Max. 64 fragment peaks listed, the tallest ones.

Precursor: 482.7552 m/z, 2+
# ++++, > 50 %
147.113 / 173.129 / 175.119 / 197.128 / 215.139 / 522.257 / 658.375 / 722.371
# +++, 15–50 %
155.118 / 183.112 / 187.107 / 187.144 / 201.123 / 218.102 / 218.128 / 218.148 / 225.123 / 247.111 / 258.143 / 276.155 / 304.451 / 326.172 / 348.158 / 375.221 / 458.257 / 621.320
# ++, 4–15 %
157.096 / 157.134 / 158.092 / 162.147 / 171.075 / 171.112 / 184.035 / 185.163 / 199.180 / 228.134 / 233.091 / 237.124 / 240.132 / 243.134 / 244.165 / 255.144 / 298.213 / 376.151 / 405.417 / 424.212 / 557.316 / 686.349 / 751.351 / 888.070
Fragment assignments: 147.113 -> y1, 276.155 -> y2, 375.221 -> y3, 522.257 -> y4, 621.320 -> y5, 722.371 -> y6, 243.134 -> b2, 258.143 -> y2-H2O, 458.257 -> y4-CH4SO, 658.375 -> y6-CH4SO, 225.123 -> b2-H2O, 326.172 -> b3-H2O, 215.139 -> a2, 348.158 -> internal-TVM(ox), 376.151 -> internal-M(ox)VE
Sequences that fit:
1. EITVM(ox)VEK, 99%
Calculated mass: 963.4947 Da
Mass error: +1.2 ppm
Source protein: Golgin subfamily A member 4 (GOLGA4, Q13439)
Organism: Homo sapiens
Measured neutral mass: 963.496 Da

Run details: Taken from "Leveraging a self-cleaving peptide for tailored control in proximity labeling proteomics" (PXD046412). Origin (species): Homo sapiens. Experimental condition: material: cells; extract: streptavidin pull-down of biotinylated proteins. Protein digestion was performed with trypsin. Instrument | Q Exactive HF. Note that fragments of known charge are reported as if singly charged.